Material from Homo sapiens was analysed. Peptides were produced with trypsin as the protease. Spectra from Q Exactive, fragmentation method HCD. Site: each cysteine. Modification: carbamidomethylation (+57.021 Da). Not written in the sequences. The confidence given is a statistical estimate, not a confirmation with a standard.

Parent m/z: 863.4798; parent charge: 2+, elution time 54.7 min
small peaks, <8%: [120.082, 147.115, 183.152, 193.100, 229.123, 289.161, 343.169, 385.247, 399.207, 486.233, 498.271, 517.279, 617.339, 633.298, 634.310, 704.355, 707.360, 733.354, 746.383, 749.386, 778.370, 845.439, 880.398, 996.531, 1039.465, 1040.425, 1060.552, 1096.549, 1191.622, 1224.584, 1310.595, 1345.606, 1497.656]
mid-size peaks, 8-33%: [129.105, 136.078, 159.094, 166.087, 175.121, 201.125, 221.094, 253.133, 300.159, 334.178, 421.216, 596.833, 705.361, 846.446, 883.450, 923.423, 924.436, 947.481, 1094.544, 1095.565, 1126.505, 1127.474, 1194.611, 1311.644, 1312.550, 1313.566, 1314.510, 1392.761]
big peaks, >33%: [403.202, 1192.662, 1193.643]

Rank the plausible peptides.
GYISIPVIHEQNVTR (very high, 99%)

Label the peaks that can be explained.
mz,ion
1192.662,y10
403.202,b4-H2O
596.833,y10 2+
421.216,b4
883.450,y7
221.094,b2
175.121,y1
334.178,b3
136.078,Imm-Y
1392.761,y12
996.531,y8
193.100,a2
746.383,y6
617.339,y5

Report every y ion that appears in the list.
y1, y5, y6, y7, y8, y10 and y12.

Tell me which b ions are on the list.
b2, b3 and b4.